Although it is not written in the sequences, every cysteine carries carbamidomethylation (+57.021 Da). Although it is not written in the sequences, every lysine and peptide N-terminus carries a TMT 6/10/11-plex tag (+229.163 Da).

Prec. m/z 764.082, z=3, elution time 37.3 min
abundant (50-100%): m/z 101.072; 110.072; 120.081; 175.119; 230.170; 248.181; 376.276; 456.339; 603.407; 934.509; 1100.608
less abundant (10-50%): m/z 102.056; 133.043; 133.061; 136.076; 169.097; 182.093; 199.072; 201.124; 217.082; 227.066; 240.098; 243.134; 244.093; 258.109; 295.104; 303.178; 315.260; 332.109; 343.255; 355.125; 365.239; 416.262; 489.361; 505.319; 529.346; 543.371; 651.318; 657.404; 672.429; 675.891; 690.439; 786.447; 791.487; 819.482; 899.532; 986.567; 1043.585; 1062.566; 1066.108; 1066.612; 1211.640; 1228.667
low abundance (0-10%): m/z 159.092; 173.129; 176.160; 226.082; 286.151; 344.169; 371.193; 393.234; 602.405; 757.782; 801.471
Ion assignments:
| m/z | ion |
|---|---|
| 175.12 | y1 |
| 303.18 | y2 |
| 416.26 | y3 |
| 529.35 | y4 |
| 657.40 | y5 |
| 786.45 | y6 |
| 899.53 | y7 |
| 986.57 | y8 |
| 1043.59 | y9 |
| 1100.61 | y10 |
| 1228.67 | y11 |
| 343.26 | b1 |
| 456.34 | b2 |
| 603.41 | b3 |
| 690.44 | b4 |
| 819.48 | b5 |
| 934.51 | b6 |
| 1062.57 | b7 |
| 286.15 | y2-17 |
| 1211.64 | y11-17 |
| 672.43 | b4-18 |
| 801.47 | b5-18 |
| 315.26 | a1 |
| 791.49 | a5 |
| 173.13 | int. SL-28 |
| 199.07 | int. SE-18 |
| 201.12 | int. SL |
| 217.08 | int. SE |
| 240.10 | int. EQ-18 |
| 243.13 | int. LE |
| 244.09 | int. DQ |
| 258.11 | int. EQ |
| 332.11 | int. SED |
| 371.19 | int. LEQ |
| 101.07 | imm(Q) |
| 102.06 | imm(E) |
| 120.08 | imm(F) |
| 230.17 | whole tag |
Leading candidate: LLFSEDQQGGSLEQLLQR [near certain, 99%]
Calculated mass: 2289.2168 Da
Matched intensity: 69%
Bond coverage: 17 of 17
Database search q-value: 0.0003
Protein match: SUN domain-containing protein 1 (SUN1, O94901)
Order taken from the database: none

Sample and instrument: Species of origin: Homo sapiens. Digested with trypsin. Fragmentation technique: HCD.